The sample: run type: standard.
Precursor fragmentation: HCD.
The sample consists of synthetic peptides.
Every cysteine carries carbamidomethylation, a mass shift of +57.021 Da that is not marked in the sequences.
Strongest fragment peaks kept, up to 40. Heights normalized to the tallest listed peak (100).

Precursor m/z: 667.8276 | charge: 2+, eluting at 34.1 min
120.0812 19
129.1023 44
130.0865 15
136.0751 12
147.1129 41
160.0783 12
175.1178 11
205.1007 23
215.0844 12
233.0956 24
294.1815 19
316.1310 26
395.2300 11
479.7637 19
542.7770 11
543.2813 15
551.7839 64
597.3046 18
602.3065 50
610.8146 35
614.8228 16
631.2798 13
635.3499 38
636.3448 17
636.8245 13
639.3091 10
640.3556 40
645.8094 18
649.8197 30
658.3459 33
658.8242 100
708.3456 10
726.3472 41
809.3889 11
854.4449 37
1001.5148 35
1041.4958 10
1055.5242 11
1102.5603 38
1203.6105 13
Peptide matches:
- MTTFKEAMTFK - 0.99
Modified residues: none; Elemental formula: C60H95N13O17S2; Precursor mass error: -0.3 ppm; Share of listed intensity explained: 65%; Backbone bonds with an ion: 10 of 10; Residues whose order the peaks leave open: none
Fragment annotation: 147.1129 -> y1 +K | 294.1815 -> y2 +F | 395.2300 -> y3 +T | 597.3046 -> y5 +AM | 726.3472 -> y6 +E | 854.4449 -> y7 +K | 1001.5148 -> y8 +F | 1102.5603 -> y9 +T | 551.7839 -> y9++ | 1203.6105 -> y10 +T | 602.3065 -> y10++ | 233.0956 -> b2 +MT | 809.3889 -> b7 | 129.1023 -> y1-H2O | 130.0865 -> y1-NH3 | 708.3456 -> y6-H2O | 542.7770 -> y9-H2O++ | 215.0844 -> b2-H2O | 316.1310 -> b3-H2O | 205.1007 -> a2 | 658.8242 -> prec-H2O++ | 120.0812 -> Imm-F